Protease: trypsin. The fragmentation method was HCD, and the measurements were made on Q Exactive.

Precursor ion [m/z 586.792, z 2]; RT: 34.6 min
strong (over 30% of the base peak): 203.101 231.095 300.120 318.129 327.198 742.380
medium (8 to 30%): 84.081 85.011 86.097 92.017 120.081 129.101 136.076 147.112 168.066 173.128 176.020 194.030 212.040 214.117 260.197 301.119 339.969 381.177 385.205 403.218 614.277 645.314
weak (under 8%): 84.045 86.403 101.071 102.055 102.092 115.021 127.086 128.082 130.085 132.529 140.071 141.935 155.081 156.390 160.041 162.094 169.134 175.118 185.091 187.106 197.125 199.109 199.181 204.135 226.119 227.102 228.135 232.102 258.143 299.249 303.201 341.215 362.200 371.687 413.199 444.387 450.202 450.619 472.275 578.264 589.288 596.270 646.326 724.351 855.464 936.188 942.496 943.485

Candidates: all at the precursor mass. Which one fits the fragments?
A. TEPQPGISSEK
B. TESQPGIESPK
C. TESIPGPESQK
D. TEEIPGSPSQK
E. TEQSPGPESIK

C, TESIPGPESQK.

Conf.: 0.99
Assignments: 742.380 = y7+, 300.120 = b3-H2O+, 231.095 = b2+, 318.129 = b3+, 203.101 = a2+, 86.097 = imm L/I, 129.101 = y1-H2O+, 84.081 = imm K-NH3, 147.112 = y1+, 645.314 = y6+, 381.177 = int(PGPE), 413.199 = b4-H2O+, 724.351 = y7-H2O+, 371.687 = y7++, 362.200 = y3+, 258.143 = y2-NH3+, 199.109 = int(PE-CO), 227.102 = int(PE), 84.045 = imm E-H2O, 130.085 = y1-NH3+, 155.081 = int(PG), 596.270 = int(PGPESQ), 102.055 = imm E, 101.071 = imm Q, 855.464 = y8+, 942.496 = y9+, 127.086 = int(PG-CO)